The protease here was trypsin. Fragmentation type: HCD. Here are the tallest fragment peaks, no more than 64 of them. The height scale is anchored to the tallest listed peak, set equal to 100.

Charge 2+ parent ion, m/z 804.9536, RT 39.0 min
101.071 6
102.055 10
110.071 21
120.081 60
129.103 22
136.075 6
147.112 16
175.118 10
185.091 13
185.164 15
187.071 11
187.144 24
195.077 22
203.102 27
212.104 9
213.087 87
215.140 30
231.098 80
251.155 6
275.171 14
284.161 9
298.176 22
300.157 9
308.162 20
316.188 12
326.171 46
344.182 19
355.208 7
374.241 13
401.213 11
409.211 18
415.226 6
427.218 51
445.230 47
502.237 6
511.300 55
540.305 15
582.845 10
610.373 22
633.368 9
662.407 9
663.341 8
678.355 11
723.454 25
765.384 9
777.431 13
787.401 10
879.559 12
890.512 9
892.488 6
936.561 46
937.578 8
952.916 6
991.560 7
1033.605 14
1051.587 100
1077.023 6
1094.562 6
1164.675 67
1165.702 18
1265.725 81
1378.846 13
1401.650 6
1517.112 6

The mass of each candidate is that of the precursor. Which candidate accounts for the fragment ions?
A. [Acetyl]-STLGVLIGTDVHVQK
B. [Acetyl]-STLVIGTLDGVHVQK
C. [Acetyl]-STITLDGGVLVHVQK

Answer: C
b and y ions matched to peaks: 9 for A, 9 for B and 15 for C.

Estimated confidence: 0.99
Peak labels: 147.112 [y1+]; 275.171 [y2+]; 374.241 [y3+]; 511.300 [y4+]; 610.373 [y5+]; 723.454 [y6+]; 936.561 [y9+]; 1051.587 [y10+]; 1164.675 [y11+]; 582.845 [y11++]; 1265.725 [y12+]; 633.368 [y12++]; 231.098 [b2+]; 344.182 [b3+]; 445.230 [b4+]; 129.103 [y1-H2O+]; 213.087 [b2-H2O+]; 326.171 [b3-H2O+]; 427.218 [b4-H2O+]; 540.305 [b5-H2O+]; 102.055 [a1+]; 203.102 [a2+]; 316.188 [a3+]; 187.144 [int(TI-CO)]; 215.140 [int(TI)]; 101.071 [Q immonium]; 110.071 [H immonium]